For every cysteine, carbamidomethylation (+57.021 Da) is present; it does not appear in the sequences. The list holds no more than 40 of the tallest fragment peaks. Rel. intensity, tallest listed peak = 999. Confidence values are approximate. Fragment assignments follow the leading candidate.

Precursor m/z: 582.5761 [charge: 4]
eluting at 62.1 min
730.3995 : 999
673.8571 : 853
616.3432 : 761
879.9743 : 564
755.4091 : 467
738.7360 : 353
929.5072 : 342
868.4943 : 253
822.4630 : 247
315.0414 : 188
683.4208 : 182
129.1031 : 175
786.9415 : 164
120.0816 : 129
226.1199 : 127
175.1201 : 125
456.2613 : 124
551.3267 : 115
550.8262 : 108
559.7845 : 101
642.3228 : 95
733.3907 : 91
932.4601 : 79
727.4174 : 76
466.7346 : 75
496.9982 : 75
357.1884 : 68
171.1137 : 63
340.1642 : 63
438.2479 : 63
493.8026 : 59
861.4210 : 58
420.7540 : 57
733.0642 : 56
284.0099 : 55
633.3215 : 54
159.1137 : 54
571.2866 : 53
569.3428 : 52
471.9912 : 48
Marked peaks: 120.0816 = F immonium; 171.1137 = b2; 175.1201 = y1; 357.1884 = GGNK internal; 456.2613 = y4-NH3; 493.8026 = y8^2; 550.8262 = y9^2; 551.3267 = y9^2 13C; 569.3428 = b6; 616.3432 = y10^2; 673.8571 = y11^2; 683.4208 = y6; 727.4174 = a8; 730.3995 = y12^2; 738.7360 = y20^3; 755.4091 = b8; 786.9415 = y13^2; 822.4630 = y14^2; 868.4943 = b9; 879.9743 = y15^2; 929.5072 = y16^2
Peptide candidates:
- IGGNKVDAILDMNFRPLANLR 0.99
Modified residues: none; Chemical formula: C102H171N31O29S; Explained intensity: 80%; Bonds covered: 13 of 20; Source protein: Leucine-rich repeat neuronal protein 2 (LRRN2, O75325); Position in protein: 196-216; Taxon: Homo sapiens; Observed mass: 2326.275 Da

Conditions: The sample was sourced from Homo sapiens. Precursor fragmentation: HCD.